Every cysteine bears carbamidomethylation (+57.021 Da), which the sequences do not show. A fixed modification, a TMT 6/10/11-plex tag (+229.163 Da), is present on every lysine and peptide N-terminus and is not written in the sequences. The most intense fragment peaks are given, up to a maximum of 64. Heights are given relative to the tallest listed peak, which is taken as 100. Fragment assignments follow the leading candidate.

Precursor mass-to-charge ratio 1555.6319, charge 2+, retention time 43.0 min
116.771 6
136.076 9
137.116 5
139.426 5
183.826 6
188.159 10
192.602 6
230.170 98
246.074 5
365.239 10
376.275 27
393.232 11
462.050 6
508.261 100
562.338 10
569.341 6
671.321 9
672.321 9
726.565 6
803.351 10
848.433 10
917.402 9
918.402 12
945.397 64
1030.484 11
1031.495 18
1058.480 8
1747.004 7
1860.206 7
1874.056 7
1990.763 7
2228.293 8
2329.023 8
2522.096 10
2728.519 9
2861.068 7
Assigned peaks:
- Imm-Y, 136.076
- tag ion, 230.170
- a1, 365.239
- y1, 376.275
- b1, 393.232
- b2, 508.261
- y3, 562.338
- b3, 671.321
- a5, 917.402
- b5, 945.397
- a6, 1030.484
- b6, 1058.480
Match: YDYCNIPECEEECM(+15.99)YCSGEK
Estimated confidence: 0.90
Other contenders: none
Theoretical neutral mass: 3109.2525 Da
Matched intensity: 66%
Backbone bonds with an ion: 7 of 19
Protein: Plasminogen (Plg, P20918)
Location: 173-192
Measured neutral mass: 3109.249 Da
Order taken from the database: C4-N5, P7-S17, G18-E19

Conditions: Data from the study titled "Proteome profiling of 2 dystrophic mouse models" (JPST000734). This sample is of Mus musculus origin. The sample: strain: C57BL/6 background; material: tibialis anterior muscle; health: mixed: healthy and Duchenne muscular dystrophy models; time: 16 weeks of age; multiplexed genotypes: wild type, mdx, mdx52 (3 mice each); fraction: IEF fraction 08. Proteolysis was carried out with trypsin. Run on Q Exactive, fragmented with HCD.